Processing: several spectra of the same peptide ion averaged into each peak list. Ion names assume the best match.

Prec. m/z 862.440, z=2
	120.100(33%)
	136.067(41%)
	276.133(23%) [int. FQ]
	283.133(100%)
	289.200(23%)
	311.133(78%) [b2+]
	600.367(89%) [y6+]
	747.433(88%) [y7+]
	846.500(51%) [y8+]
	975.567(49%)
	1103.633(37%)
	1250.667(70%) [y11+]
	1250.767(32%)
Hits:
* YFYFQEVFPTLAAK	firm
Explained intensity: 56% | Backbone bonds with an ion: 5 of 13 | Protein match: Programmed cell death 6-interacting protein (Pdcd6ip, Q9QZA2) | Position in protein: 240-253 | Taxon: Rattus norvegicus | Order not shown by the fragments: Y1-F2, F4-E6, P9-K14

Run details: Sample organism: Rattus norvegicus. Ions fragmented via CID.